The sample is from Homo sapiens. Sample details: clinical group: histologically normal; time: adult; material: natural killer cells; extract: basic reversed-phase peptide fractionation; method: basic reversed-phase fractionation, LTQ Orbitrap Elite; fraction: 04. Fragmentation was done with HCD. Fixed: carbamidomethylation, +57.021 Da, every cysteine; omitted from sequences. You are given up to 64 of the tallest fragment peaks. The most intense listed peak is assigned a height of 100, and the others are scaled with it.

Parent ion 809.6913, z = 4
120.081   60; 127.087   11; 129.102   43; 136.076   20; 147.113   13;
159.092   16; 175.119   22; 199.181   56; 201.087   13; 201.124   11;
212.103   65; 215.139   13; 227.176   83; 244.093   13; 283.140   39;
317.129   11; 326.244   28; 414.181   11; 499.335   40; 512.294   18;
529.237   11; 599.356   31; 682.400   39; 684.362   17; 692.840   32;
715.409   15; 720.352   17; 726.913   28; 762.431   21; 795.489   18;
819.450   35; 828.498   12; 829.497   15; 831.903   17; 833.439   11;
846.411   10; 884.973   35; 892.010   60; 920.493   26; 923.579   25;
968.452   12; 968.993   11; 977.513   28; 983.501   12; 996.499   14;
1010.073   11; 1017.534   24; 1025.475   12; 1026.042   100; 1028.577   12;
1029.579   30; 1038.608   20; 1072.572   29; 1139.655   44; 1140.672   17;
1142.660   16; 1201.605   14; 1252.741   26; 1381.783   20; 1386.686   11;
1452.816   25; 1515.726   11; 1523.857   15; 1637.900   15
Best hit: LLVFANK(+43.01)QDLPNAMNAAEITDKLGLHSLR (prob. 80%); (+43.01)-LLVFANKQDLPNAMNAAEITDKLGLHSLR (prob. 20%)
Measured neutral mass: 3234.736 Da
Peak labels (best match):
imm F	120.081
y1+	175.119
a2+	199.181
int AE	201.087
int SL	201.124
int PN	212.103
int IT	215.139
b2+	227.176
int QD	244.093
int PNA	283.140
int NAM	317.129
b3+	326.244
int PNAM	414.181
y4+	512.294
int NK(+43.01)QD	529.237
y6+	682.400
y19+++	684.362
y13++	726.913
y14++	762.431
y7+	795.489
y15++	819.450
b7+	829.497
y16++	884.973
y17++	920.493
y8+	923.579
y18-NH3++	968.993
y18++	977.513
y19-NH3++	1017.534
y19++	1026.042
y9+	1038.608
b9+	1072.572
y10+	1139.655
y11+	1252.741
y12+	1381.783
y13+	1452.816
y14+	1523.857
y15+	1637.900